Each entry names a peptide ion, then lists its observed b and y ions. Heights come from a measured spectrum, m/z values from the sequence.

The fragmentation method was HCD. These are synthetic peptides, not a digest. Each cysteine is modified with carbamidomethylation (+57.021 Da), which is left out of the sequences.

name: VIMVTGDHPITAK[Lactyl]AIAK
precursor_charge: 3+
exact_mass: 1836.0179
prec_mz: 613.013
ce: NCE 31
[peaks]
1394.764 (32) [y13] 1236.695 (17) [y11] 1121.668 (34) [y10] 984.609 (366) [y9] 950.476 (9) [b9] 887.556 (9) [y8] 869.482 (72) [y16^2] 853.424 (15) [b8]
812.940 (999) [y15^2] 774.472 (90) [y7] 747.420 (436) [y14^2] 718.384 (5) [b13^2] 697.886 (542) [y13^2] 673.424 (18) [y6] 647.362 (115) [y12^2] 618.326 (8) [b12^2]
602.387 (72) [y5] 582.808 (13) [b11^2] 561.338 (42) [y10^2] 544.316 (18) [b5] 492.808 (40) [y9^2] 444.282 (23) [y8^2] 443.269 (151) [b4] 427.215 (57) [b8^2]
402.271 (50) [y4] 344.200 (111) [b3] 337.216 (5) [y6^2] 331.234 (69) [y3] 218.150 (318) [y2] 213.160 (927) [b2] 147.113 (202) [y1]
//

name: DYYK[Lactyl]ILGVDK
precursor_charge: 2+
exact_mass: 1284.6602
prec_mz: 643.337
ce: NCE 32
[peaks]
1007.577 (141) [y8] 868.445 (16) [b6] 844.514 (241) [y7] 755.361 (13) [b5] 644.398 (999) [y6] 642.277 (90) [b4] 570.285 (27) [b9^2] 531.314 (224) [y5]
504.292 (133) [y8^2] 442.161 (20) [b3] 422.761 (9) [y7^2] 418.230 (287) [y4] 361.208 (98) [y3] 279.098 (352) [b2] 266.160 (3) [y5^2] 262.140 (262) [y2]
147.113 (535) [y1]
//

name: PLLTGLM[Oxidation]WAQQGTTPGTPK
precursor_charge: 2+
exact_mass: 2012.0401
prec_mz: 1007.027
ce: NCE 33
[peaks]
1689.827 (97) [y16] 1588.779 (104) [y15] 1418.673 (143) [y13] 1271.638 (322) [y12] 1255.650 (50) [b11] 1085.559 (362) [y11] 1014.521 (247) [y10] 999.533 (64) [b9]
928.496 (68) [b8] 886.463 (144) [y9] 758.404 (289) [y8] 742.417 (91) [b7] 701.383 (47) [y7] 600.335 (190) [y6] 595.381 (141) [b6] 499.287 (999) [y5]
482.297 (187) [b5] 425.276 (135) [b4] 345.213 (68) [y3] 324.228 (331) [b3] 244.166 (802) [y2] 211.144 (939) [b2] 147.113 (140) [y1]
//

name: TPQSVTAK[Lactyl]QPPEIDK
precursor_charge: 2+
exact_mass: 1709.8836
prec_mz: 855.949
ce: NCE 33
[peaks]
1512.790 (27) [y13] 1384.732 (95) [y12] 1297.700 (54) [y11] 1198.631 (225) [y10] 1097.584 (77) [y9] 1026.547 (71) [y8] 1013.526 (46) [b9] 885.468 (28) [b8]
826.430 (33) [y7] 805.425 (27) [y14^2] 698.372 (999) [y6] 685.352 (23) [b7] 614.314 (31) [b6] 601.319 (109) [y5] 513.267 (47) [b5] 504.266 (20) [y4]
414.198 (108) [b4] 375.224 (58) [y3] 327.166 (43) [b3] 262.140 (85) [y2] 199.108 (61) [b2] 147.113 (63) [y1]
//

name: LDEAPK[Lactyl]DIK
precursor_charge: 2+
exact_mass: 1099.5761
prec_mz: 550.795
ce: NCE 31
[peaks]
987.499 (434) [y8] 954.478 (6) [b8] 872.472 (308) [y7] 841.394 (43) [b7] 743.430 (305) [y6] 726.367 (21) [b6] 672.393 (999) [y5] 575.340 (37) [y4]
494.253 (1) [y8^2] 429.198 (86) [b4] 375.224 (109) [y3] 372.219 (14) [y6^2] 358.161 (194) [b3] 336.700 (147) [y5^2] 260.197 (185) [y2] 229.118 (704) [b2]
147.113 (203) [y1]
//

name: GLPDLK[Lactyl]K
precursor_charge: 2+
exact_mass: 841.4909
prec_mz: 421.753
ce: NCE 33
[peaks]
672.393 (476) [y5] 575.340 (794) [y4] 460.313 (399) [y3] 347.229 (435) [y2] 336.700 (999) [y5^2] 268.166 (20) [b3] 171.113 (140) [b2] 147.113 (130) [y1]
//

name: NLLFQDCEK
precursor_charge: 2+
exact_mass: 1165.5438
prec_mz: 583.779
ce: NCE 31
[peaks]
1052.508 (58) [y8] 939.424 (697) [y7] 826.340 (999) [y6] 731.372 (176) [b6] 679.272 (216) [y5] 551.213 (289) [y4] 488.287 (40) [b4] 470.216 (35) [y7^2]
436.186 (242) [y3] 413.674 (36) [y6^2] 341.218 (414) [b3] 276.155 (104) [y2] 228.134 (714) [b2] 147.113 (164) [y1]
//

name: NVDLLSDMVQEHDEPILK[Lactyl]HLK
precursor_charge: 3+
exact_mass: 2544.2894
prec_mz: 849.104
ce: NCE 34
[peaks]
1558.822 (141) [y12] 1430.764 (181) [y11] 1301.721 (345) [y10] 1166.596 (223) [y19^2] 1164.662 (209) [y9] 1109.083 (133) [y18^2] 1052.541 (199) [y17^2] 1049.635 (176) [y8]
995.999 (376) [y16^2] 987.482 (98) [b9] 952.483 (109) [y15^2] 920.593 (360) [y7] 894.969 (217) [y14^2] 829.449 (78) [y13^2] 779.915 (34) [y12^2] 710.456 (195) [y5]
651.364 (119) [y10^2] 597.372 (265) [y4] 442.230 (241) [b4] 397.256 (454) [y3] 329.146 (999) [b3] 260.197 (144) [y2] 214.119 (978) [b2] 147.113 (221) [y1]
//

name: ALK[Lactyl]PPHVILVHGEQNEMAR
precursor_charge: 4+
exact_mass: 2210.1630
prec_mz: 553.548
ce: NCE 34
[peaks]
1495.769 (71) [y13] 1396.700 (122) [y12] 1283.616 (161) [y11] 1170.532 (151) [y10] 1071.464 (403) [y9] 934.405 (999) [y8] 913.970 (334) [y16^2] 877.383 (104) [y7]
865.444 (501) [y15^2] 816.917 (195) [y14^2] 748.388 (99) [y13^2] 748.341 (171) [y6] 716.409 (69) [b6] 698.854 (213) [y12^2] 676.355 (570) [y17^3] 642.312 (154) [y11^2]
620.282 (139) [y5] 609.649 (879) [y16^3] 585.770 (98) [y10^2] 577.298 (216) [y15^3] 544.947 (431) [y14^3] 536.235 (668) [y9^2] 385.245 (138) [b3] 377.197 (108) [y3]
246.156 (44) [y2] 185.128 (382) [b2] 175.119 (393) [y1]
//

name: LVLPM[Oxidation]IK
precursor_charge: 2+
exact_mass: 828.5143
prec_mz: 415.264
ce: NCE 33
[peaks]
716.438 (181) [y6] 617.369 (297) [y5] 504.285 (849) [y4] 407.232 (183) [y3] 260.197 (759) [y2] 213.160 (593) [b2] 147.113 (999) [y1]
//

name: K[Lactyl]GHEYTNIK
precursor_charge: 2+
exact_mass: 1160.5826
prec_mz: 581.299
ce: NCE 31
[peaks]
1015.484 (196) [b8] 961.474 (115) [y8] 904.452 (183) [y7] 902.400 (628) [b7] 788.357 (100) [b6] 687.310 (128) [b5] 638.351 (230) [y5] 524.246 (310) [b4]
508.246 (61) [b8^2] 481.241 (382) [y8^2] 475.287 (125) [y4] 452.730 (414) [y7^2] 451.704 (205) [b7^2] 395.204 (309) [b3] 394.682 (14) [b6^2] 384.200 (64) [y6^2]
374.240 (52) [y3] 344.158 (11) [b5^2] 260.197 (176) [y2] 258.145 (182) [b2] 147.113 (999) [y1]
//

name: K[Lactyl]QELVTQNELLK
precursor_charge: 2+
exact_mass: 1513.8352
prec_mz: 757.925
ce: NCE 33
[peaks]
1314.726 (141) [y11] 1186.668 (999) [y10] 1142.569 (21) [b9] 1057.625 (500) [y9] 944.541 (602) [y8] 899.483 (16) [b7] 845.473 (928) [y7] 771.425 (25) [b6]
744.425 (156) [y6] 670.377 (95) [b5] 616.366 (870) [y5] 571.788 (25) [b9^2] 571.309 (176) [b4] 507.267 (13) [b8^2] 502.324 (98) [y4] 458.225 (755) [b3]
373.281 (124) [y3] 329.182 (901) [b2] 260.197 (162) [y2] 147.113 (273) [y1]
//